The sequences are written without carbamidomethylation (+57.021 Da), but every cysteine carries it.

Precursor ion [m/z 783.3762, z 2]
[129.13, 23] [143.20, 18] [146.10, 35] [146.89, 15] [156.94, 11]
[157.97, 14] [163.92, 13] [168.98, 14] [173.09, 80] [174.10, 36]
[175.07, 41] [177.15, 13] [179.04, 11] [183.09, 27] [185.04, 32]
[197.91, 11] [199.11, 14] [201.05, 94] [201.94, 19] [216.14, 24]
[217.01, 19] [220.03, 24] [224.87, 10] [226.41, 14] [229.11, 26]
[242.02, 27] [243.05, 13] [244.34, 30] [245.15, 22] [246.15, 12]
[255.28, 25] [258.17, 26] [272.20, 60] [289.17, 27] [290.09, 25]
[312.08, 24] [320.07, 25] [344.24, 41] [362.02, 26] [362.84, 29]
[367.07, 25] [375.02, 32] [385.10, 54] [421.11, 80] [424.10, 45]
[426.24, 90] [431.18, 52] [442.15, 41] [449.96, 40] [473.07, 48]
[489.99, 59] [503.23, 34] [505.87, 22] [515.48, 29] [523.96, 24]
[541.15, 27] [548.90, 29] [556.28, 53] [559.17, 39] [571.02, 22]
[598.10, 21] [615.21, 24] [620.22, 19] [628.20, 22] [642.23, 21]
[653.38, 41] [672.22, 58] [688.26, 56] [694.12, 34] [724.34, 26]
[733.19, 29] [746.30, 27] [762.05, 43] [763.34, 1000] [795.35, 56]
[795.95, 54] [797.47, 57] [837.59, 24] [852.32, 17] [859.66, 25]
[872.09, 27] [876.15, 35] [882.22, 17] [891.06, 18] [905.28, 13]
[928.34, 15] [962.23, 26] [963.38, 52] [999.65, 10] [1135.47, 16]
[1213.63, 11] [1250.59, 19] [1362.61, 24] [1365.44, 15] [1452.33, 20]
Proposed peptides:
- LSDDGDSIPYTINR (0.99)
Mods: none | Molecular formula: C66H104N18O26 | Monoisotopic mass: 1564.7369 Da | Mass error: +0.6 ppm | Share of listed intensity explained: 40% | Bond coverage: 7 of 13 | Observed mass: 1564.738 Da | Stretches of unproven order: L1-S2, G5-D6, S7-I8, P9-Y10, T11-I12
What each peak is: y1 175.07; y2 289.17; y4 503.23; y6 763.34; y8 963.38; b2 201.05; b4 431.18; y3-NH3 385.10; y6-NH3 746.30; b2-H2O 183.09; b7-H2O 672.22; a2 173.09

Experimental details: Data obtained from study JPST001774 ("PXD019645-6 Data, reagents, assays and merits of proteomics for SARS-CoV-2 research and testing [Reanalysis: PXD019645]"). The data also support Vero E6 genome annotation and spectral libraries for DIA and PRM assays of viral proteins. Proteins were digested with trypsin. The instrument in this experiment was Orbitrap Fusion Lumos. Fragment tolerance: 0.5 m/z.